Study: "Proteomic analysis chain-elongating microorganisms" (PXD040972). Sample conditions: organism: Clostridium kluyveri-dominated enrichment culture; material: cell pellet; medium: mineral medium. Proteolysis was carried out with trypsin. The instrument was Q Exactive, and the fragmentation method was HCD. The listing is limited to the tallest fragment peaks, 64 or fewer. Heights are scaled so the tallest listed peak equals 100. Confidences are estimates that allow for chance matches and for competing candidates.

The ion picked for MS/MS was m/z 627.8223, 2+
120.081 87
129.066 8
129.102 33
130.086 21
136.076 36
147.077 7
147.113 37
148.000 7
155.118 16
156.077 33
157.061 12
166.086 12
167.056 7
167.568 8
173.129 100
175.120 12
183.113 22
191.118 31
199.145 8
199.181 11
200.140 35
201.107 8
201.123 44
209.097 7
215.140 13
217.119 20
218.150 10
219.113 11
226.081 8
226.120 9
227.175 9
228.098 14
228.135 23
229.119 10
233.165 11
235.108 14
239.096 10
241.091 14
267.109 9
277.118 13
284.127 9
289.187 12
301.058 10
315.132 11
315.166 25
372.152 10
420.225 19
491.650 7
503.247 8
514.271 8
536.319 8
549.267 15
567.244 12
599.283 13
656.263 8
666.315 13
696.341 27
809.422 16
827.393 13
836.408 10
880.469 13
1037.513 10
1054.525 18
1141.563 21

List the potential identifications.
ISSSALFEMAAK
Conf.: 0.99

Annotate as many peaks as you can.
173.129 [a2]; 120.081 [Imm-F]; 201.123 [b2]; 147.113 [y1]; 200.140 [y2-18]; 129.102 [y1-18]; 696.341 [y6]; 183.113 [b2-18]; 1141.563 [y11]; 130.086 [y1-17]; 420.225 [y4]; 1054.525 [y10]; 809.422 [y7]; 549.267 [y5]; 880.469 [y8]; 277.118 [int(FE)]; 289.187 [y3]; 218.150 [y2]; 1037.513 [b10]

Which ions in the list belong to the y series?
y1, y2, y3, y4, y5, y6, y7, y8, y10 and y11.

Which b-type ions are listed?
b2 and b10.

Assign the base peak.
m/z 173.129, ion a2, the first 2 residues (IS), charge 1+, minus CO.

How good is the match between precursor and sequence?
The mass error is -2.0 ppm, as the calculated m/z is 627.8236.